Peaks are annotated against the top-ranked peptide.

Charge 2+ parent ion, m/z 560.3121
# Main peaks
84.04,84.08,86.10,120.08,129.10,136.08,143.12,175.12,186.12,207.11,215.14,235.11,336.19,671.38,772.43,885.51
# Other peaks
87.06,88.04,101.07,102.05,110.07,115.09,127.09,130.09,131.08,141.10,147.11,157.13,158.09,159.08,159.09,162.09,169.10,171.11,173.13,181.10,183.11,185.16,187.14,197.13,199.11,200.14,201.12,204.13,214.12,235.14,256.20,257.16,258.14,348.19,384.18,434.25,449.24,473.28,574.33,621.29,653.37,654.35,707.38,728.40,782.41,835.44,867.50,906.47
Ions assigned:
86.10 immonium L/I
671.38 y6+
207.11 a2+
235.11 b2+
120.08 immonium F
772.43 y7+
336.19 y6++
215.14 int. LT
175.12 y1+
885.51 y8+
84.04 immonium Q-NH3
348.19 b3+
187.14 int. LT-CO
574.33 y5+
101.07 immonium Q
473.28 y4+
449.24 b4+
654.35 y6-NH3+
171.11 int. TP-CO
131.08 int. TG-CO
159.08 int. TG
197.13 int. LT-H2O
434.25 y8-H2O++
384.18 int. PTGQ
199.11 int. TP
867.50 y8-H2O+
181.10 int. TP-H2O
158.09 y1-NH3+
653.37 y6-H2O+
What it could be:
1. SFLTPTGQIR, probability 99%
Formula: C50H82N14O15
Theoretical neutral mass: 1118.6084 Da
Precursor error: +1.1 ppm
Taxon: Phaeodactylum tricornutum

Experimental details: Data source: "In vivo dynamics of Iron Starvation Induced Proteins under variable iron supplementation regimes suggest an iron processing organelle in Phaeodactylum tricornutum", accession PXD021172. Organism: Phaeodactylum tricornutum. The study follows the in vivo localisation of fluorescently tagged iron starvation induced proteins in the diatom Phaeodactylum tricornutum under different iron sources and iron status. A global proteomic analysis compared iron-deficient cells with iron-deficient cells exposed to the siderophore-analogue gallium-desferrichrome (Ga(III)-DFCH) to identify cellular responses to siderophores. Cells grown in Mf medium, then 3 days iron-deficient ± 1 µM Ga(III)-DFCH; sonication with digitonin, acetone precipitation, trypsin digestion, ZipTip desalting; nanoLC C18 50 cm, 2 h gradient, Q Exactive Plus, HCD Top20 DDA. Sample details: material: cells. Cleaved with trypsin. The mass spectrometer was Q Exactive Plus.